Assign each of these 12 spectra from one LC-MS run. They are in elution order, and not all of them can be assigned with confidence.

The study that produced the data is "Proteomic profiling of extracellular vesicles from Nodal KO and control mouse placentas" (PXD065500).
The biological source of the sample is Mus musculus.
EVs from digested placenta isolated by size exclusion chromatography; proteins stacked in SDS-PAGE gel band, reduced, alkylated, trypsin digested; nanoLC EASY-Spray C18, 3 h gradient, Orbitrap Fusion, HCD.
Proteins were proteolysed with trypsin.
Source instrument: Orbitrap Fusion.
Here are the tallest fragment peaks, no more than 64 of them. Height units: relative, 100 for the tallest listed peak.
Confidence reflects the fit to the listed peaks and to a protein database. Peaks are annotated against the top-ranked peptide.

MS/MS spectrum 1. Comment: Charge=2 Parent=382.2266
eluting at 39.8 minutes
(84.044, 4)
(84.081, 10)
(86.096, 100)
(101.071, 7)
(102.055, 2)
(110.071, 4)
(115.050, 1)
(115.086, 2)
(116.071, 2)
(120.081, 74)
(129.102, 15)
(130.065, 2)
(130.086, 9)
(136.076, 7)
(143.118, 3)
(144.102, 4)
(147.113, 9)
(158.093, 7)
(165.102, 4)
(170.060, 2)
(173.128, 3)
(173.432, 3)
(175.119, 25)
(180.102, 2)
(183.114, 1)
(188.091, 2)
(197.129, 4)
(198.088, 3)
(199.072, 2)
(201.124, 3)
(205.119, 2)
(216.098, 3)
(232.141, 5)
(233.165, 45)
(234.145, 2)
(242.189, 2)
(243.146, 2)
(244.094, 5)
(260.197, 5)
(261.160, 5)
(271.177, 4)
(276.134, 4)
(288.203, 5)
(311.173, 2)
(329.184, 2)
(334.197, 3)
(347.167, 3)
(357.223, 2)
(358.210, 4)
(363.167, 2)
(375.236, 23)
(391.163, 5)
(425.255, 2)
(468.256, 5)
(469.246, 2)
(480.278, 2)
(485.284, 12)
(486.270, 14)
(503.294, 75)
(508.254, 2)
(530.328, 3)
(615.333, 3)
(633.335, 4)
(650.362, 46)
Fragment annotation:
86.10 immonium L/I
115.05 GG internal
120.08 immonium F
158.09 y_1-NH3
175.12 y_1
233.17 a_2
243.15 b_2-H2O
261.16 b_2
329.18 GGLT internal
485.28 y_5-H2O
486.27 y_5-NH3
503.29 y_5
633.34 y_6-NH3
650.36 y_6
Sequence: IFGGLTR [tentative]

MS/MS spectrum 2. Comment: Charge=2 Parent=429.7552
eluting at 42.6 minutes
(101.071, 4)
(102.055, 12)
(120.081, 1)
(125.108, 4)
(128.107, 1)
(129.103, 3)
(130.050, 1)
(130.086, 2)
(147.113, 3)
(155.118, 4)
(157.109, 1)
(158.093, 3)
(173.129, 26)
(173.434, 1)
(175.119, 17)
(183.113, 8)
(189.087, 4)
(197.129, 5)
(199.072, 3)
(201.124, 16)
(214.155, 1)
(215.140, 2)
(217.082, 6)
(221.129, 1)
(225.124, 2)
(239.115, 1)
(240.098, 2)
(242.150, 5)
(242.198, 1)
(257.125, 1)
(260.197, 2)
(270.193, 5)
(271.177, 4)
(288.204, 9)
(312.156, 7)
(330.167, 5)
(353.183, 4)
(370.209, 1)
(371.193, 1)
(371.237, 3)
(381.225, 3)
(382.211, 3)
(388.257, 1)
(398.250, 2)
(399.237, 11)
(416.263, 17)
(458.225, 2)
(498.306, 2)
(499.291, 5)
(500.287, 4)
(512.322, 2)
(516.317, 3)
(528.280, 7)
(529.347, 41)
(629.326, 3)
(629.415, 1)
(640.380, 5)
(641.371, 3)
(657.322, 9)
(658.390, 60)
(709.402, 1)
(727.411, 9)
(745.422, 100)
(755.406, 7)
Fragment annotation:
101.07 immonium Q
102.06 immonium E
157.11 y_1-H2O
158.09 y_1-NH3
173.13 a_2
175.12 y_1
183.11 b_2-H2O
189.09 SE-CO internal
199.07 SE-H2O internal
201.12 b_2
214.16 LQ-CO internal
217.08 SE internal
242.15 LQ internal
270.19 y_2-H2O
271.18 y_2-NH3
288.20 y_2
312.16 b_3-H2O
330.17 b_3
353.18 ELQ-H2O internal
371.19 ELQ internal
398.25 y_3-H2O
399.24 y_3-NH3
416.26 y_3
458.23 SELQ internal
512.32 y_4-NH3
529.35 y_4
640.38 y_5-H2O
658.39 y_5
727.41 y_6-H2O
745.42 y_6
Sequence: LSELQLR [firm]
Modified residues: none | Precursor mass error: -1.4 ppm

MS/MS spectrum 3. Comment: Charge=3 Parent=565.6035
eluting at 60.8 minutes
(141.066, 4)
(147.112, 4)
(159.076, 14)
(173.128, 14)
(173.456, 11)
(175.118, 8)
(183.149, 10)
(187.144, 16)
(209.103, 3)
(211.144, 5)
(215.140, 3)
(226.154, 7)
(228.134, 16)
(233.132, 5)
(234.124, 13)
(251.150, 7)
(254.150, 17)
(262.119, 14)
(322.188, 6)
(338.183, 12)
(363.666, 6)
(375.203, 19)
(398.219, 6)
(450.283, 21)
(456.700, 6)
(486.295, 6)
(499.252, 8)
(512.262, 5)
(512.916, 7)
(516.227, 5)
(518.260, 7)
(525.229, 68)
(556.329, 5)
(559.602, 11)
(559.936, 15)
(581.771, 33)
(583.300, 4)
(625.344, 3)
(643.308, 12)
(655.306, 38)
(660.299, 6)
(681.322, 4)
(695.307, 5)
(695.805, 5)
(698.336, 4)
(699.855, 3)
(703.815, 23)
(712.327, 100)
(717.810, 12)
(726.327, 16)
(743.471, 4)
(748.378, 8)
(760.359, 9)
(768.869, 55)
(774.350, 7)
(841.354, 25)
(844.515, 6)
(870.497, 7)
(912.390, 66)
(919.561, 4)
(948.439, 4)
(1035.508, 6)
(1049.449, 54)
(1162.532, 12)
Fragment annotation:
141.07 b_2-H2O
159.08 b_2
175.12 y_1
187.14 TI-CO internal
209.10 HA internal
215.14 TI internal
228.13 IN internal
234.12 NF-CO internal
251.15 LH internal
254.15 b_3-H2O
262.12 NF internal
322.19 y_2
363.67 y_5(2+)
375.20 INF internal
398.22 FLH internal
450.28 y_3
456.70 y_7(2+)
512.26 NFLH internal
512.92 y_12(3+)
525.23 y_8(2+)
559.60 prec-H2O(3+)
559.94 prec-H2O(3+)+i
581.77 y_9(2+)
655.31 y_10(2+)
703.82 y_11-NH3(2+)
712.33 y_11(2+)
726.33 y_5
760.36 y_12-NH3(2+)
768.87 y_12(2+)
841.35 y_6
912.39 y_7
1049.45 y_8
1162.53 y_9
Sequence: GTINFLHADC[+58.0055]DKFR [good]
Organism: Mus musculus

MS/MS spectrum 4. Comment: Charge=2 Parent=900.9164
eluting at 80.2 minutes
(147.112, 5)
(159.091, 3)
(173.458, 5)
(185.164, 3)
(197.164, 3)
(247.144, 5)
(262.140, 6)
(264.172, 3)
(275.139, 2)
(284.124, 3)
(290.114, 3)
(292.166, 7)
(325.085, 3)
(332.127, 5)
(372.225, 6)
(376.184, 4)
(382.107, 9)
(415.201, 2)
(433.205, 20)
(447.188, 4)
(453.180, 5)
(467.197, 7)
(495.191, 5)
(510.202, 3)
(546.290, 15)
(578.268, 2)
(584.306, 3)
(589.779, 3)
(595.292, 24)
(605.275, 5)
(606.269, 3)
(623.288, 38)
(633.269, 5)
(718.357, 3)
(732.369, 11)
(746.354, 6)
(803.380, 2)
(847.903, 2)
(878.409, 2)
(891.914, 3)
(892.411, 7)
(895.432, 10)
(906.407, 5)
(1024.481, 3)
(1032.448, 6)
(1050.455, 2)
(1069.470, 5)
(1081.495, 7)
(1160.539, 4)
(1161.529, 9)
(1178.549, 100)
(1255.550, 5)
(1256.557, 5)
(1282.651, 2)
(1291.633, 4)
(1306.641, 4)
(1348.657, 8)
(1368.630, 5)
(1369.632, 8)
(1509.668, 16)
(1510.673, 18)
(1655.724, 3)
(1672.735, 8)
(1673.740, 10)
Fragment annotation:
147.11 y_1
159.09 immonium W
262.14 y_2
264.17 a_2
275.14 b_2-NH3
284.12 PGE internal
292.17 b_2
325.09 YC[+58.0055] internal
332.13 C[+58.0055]GL internal
376.18 y_3
382.11 YC[+58.0055]G internal
433.21 y_4
447.19 PGEY internal
453.18 b_3
495.19 YC[+58.0055]GL internal
510.20 b_4
546.29 y_5
589.78 y_10(2+)
595.29 a_5
605.28 b_5-H2O
606.27 b_5-H2O+i
623.29 b_5
633.27 PGEYW internal
732.37 y_6
746.35 PGEYWL internal
878.41 y_7-NH3
891.91 prec-H2O(2+)
892.41 prec-NH3(2+)
895.43 y_7
906.41 b_8
1024.48 y_8
1069.47 b_9
1081.50 y_9
1160.54 y_10-H2O
1161.53 y_10-NH3
1178.55 y_10
1255.55 b_10
1256.56 b_10+i
1291.63 y_11
1348.66 y_12
1368.63 b_11
1369.63 b_11+i
1509.67 y_13
1510.67 y_13+i
1672.74 y_14
1673.74 y_14+i
Sequence: KYC[+58.0055]GLPGEYWLGNDK [good]
Organism: Mus musculus

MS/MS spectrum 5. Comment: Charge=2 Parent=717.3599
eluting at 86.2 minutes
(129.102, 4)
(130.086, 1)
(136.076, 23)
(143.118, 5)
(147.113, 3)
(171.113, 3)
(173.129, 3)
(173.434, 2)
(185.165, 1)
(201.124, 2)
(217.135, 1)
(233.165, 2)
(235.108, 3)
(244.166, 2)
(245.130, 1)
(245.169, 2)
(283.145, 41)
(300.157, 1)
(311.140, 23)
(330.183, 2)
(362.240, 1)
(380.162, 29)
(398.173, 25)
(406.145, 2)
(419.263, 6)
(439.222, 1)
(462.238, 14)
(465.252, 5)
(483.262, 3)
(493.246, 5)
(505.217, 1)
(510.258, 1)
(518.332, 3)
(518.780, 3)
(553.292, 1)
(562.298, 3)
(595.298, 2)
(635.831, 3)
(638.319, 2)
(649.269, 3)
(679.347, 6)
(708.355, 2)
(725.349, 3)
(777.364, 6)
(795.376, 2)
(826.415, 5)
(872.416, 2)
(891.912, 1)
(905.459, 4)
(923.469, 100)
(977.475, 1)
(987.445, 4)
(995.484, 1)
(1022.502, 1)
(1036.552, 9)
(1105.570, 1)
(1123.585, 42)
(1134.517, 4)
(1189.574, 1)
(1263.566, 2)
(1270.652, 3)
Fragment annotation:
129.10 y_1-H2O
130.09 y_1-NH3
136.08 immonium Y
147.11 y_1
173.13 SL-CO internal
201.12 SL internal
217.14 PF-CO internal
235.11 FS internal
245.13 PF internal
283.15 a_2
311.14 b_2
362.24 y_3
380.16 b_3-H2O
398.17 b_3
406.15 PFC[+58.0055] internal
419.26 y_4
462.24 y_8(2+)
493.25 b_4-H2O
505.22 PFC[+58.0055]V internal
518.33 y_5
518.78 y_9(2+)
553.29 y_10-H2O(2+)
562.30 y_10(2+)
635.83 y_11(2+)
649.27 PFC[+58.0055]VGS internal
679.35 y_6
708.36 prec-H2O(2+)
826.42 y_7
905.46 y_8-H2O
923.47 y_8
1036.55 y_9
1105.57 y_10-H2O
1123.59 y_10
1270.65 y_11
Sequence: YFSLPFC[+58.0055]VGSKK [good]
Organism: Mus musculus

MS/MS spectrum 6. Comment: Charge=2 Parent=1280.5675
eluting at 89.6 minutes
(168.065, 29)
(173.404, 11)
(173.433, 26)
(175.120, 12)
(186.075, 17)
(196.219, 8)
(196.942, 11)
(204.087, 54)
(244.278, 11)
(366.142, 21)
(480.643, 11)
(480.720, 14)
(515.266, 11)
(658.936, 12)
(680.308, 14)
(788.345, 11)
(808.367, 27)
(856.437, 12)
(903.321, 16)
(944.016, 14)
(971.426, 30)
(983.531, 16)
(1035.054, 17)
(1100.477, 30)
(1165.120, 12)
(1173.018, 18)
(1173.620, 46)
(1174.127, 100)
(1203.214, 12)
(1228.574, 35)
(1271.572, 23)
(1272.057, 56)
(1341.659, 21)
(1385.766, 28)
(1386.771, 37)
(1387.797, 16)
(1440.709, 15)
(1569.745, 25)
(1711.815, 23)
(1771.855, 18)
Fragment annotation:
175.12 y_1
680.31 y_6
808.37 y_8
856.44 y_16(2+)
903.32 b_9-NH3
971.43 y_9
1100.48 y_10
1173.02 y_22(2+)
1228.57 y_11
1271.57 prec-H2O(2+)
1272.06 prec-NH3(2+)
1341.66 y_12
1440.71 y_13
1569.75 y_14
1711.82 y_16
Sequence: NTGSC[+58.0055]QEAAAEVLKEYGAGVC[+58.0055]STR [good]
Organism: Mus musculus

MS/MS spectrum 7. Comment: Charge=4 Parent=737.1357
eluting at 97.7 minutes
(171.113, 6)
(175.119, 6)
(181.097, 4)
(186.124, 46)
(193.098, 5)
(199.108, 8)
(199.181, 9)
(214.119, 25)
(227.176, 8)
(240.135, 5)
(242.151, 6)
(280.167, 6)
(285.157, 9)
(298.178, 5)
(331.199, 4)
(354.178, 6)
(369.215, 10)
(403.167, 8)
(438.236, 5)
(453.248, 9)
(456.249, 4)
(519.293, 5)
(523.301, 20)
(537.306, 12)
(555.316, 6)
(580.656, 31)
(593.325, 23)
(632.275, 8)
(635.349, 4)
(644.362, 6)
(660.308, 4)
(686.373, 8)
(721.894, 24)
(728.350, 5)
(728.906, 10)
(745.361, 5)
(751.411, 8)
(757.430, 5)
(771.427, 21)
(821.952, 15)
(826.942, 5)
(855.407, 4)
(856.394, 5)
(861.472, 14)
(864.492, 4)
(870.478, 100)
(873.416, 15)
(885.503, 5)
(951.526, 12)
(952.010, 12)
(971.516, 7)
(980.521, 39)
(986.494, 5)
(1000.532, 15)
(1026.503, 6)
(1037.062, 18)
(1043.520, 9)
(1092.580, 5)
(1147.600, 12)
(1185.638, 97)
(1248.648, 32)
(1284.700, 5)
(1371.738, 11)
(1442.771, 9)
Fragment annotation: no assignments
Sequence: unknown
Seems to contain ions of: ILTFDQLALESPK, charge 2, m/z 737.91; its peaks: b_2 227.18, y_3 331.20, y_6 644.36, y_8 885.50, y_9 1000.53, y_10 1147.60, y_11 1248.65

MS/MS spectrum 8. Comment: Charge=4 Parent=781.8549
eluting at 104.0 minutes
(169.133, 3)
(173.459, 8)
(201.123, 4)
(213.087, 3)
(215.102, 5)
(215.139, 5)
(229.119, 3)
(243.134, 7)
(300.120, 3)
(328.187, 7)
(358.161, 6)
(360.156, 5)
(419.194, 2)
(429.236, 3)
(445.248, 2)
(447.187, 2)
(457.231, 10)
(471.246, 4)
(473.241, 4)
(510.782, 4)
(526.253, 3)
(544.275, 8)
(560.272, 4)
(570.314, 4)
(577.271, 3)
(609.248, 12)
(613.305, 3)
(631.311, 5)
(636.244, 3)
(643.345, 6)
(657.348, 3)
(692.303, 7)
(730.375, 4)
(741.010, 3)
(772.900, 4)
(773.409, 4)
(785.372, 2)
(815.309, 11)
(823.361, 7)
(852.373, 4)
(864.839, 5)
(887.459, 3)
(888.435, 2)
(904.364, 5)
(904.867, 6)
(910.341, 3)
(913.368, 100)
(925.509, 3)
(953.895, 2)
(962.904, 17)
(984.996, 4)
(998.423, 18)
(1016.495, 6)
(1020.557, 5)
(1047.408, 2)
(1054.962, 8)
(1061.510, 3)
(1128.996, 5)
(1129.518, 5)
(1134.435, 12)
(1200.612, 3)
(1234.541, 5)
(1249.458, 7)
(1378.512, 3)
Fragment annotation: no assignments
Sequence: no confident match

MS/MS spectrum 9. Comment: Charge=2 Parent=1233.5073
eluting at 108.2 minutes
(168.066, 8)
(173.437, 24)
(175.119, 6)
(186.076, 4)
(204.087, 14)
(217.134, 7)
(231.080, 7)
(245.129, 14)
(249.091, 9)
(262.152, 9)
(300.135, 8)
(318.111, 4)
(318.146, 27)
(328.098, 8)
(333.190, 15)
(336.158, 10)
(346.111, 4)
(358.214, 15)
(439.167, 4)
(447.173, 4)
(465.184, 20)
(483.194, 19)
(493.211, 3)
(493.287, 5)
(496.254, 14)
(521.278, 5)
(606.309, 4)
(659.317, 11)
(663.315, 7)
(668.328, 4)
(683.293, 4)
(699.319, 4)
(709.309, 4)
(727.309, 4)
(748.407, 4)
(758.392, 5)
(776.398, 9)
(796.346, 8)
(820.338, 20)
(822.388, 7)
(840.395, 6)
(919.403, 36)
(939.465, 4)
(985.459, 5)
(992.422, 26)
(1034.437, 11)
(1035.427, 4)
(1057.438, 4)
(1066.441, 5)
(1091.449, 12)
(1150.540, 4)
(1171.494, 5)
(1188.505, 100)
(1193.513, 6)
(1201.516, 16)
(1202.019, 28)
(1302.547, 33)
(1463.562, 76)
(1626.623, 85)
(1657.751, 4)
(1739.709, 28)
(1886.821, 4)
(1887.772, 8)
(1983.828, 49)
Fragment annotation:
175.12 y_1
231.08 TM[+15.9949]-H2O internal
245.13 y_2-NH3
249.09 TM[+15.9949] internal
262.15 y_2
318.15 b_3-H2O
333.19 y_3
336.16 b_3
358.21 PFL internal
465.18 b_4-H2O
483.19 b_4
493.21 TM[+15.9949]PF internal
496.25 y_4
521.28 PFLY internal
659.32 y_5
663.32 b_6-CH4SO
699.32 a_6
709.31 b_6-H2O
727.31 b_6
776.40 b_7-CH4SO
796.35 PFLYC[+58.0055]N internal
820.34 y_6
822.39 b_7-H2O
840.40 b_7
919.40 y_7
939.47 b_8-CH4SO
985.46 b_8-H2O
992.42 y_16(2+)
1034.44 y_8
1035.43 y_8+i
1057.44 y_17-NH3(2+)
1091.45 y_9
1188.51 y_10
1201.52 prec-CH4SO(2+)
1202.02 prec-CH4SO(2+)+i
1302.55 y_11
1463.56 y_12
1626.62 y_13
1739.71 y_14
1983.83 y_16
Sequence: FSTM[+15.9949]PFLYC[+58.0055]NPGDVC[+58.0055]YYASR [good]
Organism: Mus musculus

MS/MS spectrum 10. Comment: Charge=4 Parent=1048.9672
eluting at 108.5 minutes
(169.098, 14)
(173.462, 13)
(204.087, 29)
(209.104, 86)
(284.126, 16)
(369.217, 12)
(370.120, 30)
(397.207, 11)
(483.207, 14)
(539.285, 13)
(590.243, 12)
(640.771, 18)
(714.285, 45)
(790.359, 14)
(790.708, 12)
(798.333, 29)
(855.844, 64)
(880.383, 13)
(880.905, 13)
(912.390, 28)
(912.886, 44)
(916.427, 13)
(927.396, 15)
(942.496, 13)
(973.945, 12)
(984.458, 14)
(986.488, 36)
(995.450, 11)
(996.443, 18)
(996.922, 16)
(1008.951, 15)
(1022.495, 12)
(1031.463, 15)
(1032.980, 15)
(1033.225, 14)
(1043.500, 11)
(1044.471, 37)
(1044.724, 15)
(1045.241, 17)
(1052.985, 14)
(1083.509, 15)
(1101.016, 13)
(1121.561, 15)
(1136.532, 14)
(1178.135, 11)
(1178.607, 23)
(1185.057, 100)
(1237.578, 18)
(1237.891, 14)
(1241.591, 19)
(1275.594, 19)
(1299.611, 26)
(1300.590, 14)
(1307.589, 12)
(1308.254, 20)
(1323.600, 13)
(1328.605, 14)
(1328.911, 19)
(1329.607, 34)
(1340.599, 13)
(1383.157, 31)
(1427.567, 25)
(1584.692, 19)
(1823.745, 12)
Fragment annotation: no assignments
Sequence: unknown

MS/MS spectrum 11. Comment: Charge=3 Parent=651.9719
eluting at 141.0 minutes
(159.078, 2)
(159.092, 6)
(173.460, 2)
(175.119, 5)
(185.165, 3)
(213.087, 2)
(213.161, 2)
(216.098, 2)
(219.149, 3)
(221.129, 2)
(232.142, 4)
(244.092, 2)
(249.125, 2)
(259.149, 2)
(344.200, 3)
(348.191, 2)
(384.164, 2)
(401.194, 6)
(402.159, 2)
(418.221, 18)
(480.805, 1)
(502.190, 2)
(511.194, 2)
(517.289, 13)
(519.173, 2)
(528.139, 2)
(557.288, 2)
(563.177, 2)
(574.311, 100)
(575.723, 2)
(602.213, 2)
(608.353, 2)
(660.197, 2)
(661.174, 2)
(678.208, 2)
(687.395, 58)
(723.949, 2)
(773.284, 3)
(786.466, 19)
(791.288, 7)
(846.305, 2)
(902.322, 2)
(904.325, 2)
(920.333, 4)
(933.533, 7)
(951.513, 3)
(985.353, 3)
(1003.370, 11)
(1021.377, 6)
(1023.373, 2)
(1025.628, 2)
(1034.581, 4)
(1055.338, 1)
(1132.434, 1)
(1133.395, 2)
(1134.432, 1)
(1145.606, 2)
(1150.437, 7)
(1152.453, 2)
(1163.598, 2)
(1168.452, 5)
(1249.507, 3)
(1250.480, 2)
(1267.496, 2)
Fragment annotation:
159.08 b_2
159.09 immonium W
175.12 y_1
185.17 VL-CO internal
213.16 VL internal
216.10 TN internal
221.13 TF-CO internal
232.14 y_2
244.09 NE internal
249.13 TF internal
259.15 y_4(2+)
344.20 y_6(2+)
348.19 TFV internal
401.19 y_3-NH3
402.16 b_4
418.22 y_3
517.29 y_4
519.17 EC[+58.0055]DI internal
557.29 y_5-NH3
563.18 b_5
574.31 y_5
660.20 b_6-H2O
661.17 b_6-NH3
678.21 b_6
687.40 y_6
773.28 b_7-H2O
786.47 y_7
791.29 b_7
902.32 b_8-H2O
920.33 b_8
933.53 y_8
1003.37 b_9-H2O
1021.38 b_9
1034.58 y_9
1145.61 y_10-H2O
1150.44 b_10-H2O
1168.45 b_10
1249.51 b_11-H2O
1250.48 b_11-NH3
Sequence: GTNEC[+58.0055]DIETFVLGVWGR [good]
Organism: Mus musculus

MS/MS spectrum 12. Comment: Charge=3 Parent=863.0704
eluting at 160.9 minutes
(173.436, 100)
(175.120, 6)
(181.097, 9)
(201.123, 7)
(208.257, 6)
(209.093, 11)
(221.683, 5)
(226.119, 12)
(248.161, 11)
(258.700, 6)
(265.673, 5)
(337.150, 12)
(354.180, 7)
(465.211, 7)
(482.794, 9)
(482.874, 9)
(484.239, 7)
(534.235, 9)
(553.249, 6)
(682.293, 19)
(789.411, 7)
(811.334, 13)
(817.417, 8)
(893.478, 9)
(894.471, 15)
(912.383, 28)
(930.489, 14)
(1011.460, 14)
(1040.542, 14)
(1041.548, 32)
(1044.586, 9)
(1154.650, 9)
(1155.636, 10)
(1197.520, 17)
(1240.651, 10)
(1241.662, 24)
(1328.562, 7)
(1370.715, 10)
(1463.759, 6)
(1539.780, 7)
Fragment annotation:
248.16 y_2
484.24 PDSLA internal
682.29 y_6
789.41 a_8
811.33 y_7
817.42 b_8
912.38 y_8
930.49 b_9
1011.46 y_9
1197.52 y_11
1241.66 b_12-H2O
1328.56 y_12
Sequence: YGLPDSLAILSEMGEVTEGMMDTK [good]
Modified residues: none | Precursor mass error: -0.4 ppm | Organism: Mus musculus